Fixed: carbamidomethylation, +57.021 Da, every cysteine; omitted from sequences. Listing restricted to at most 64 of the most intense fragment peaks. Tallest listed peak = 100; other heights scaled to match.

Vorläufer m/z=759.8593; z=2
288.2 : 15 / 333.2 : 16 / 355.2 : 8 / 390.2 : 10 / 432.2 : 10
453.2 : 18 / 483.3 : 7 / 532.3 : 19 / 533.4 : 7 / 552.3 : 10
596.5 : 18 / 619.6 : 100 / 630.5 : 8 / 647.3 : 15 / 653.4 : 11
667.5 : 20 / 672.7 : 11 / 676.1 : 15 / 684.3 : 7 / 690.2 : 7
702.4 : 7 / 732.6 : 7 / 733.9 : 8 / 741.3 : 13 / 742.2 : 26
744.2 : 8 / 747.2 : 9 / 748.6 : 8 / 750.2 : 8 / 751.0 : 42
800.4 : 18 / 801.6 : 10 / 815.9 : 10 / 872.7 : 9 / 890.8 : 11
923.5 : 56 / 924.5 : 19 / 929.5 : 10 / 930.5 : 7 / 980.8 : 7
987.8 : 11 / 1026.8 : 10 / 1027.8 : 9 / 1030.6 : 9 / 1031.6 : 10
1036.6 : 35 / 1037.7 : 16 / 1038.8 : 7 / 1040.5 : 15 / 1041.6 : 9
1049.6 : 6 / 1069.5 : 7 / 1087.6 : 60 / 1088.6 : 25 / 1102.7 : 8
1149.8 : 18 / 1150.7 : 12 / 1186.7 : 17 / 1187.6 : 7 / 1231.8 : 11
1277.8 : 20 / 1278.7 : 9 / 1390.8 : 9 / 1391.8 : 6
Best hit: ANFVGTEFTVYDR
Certainty: confident, 99%
Share of listed intensity explained: 32%; Source protein: Tubby C-terminal domain-containing protein (CHLRE_12g520650v5, A8J5Y5); Organism: Chlamydomonas reinhardtii; Stretches of unproven order: A1-N2, Y11-R13
Peak identities:
333.2  b3
432.2  b4
453.2  y3
552.3  y4
653.4  y5
667.5  y11++
702.4  b7-NH3
751.0  p-H2O++
800.4  y6
801.6  y6 13C
929.5  y7
930.5  y7 13C
1030.6  y8
1049.6  b10-NH3
1069.5  y9-H2O
1087.6  y9
1088.6  y9 13C
1186.7  y10
1187.6  y10 13C

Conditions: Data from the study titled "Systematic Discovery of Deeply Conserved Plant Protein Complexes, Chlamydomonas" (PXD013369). The material is from Chlamydomonas reinhardtii. Sample details: run type: fraction series; strain: UTEX 2337 (cell wall-less); material: whole cells; extract: nuclear extract (CelLytic PN kit); method: size exclusion fractionation (BioSep-SEC-s4000), Orbitrap Fusion; fraction: 34. Protein digestion was performed with trypsin. Fragment tolerance: 0.5 m/z.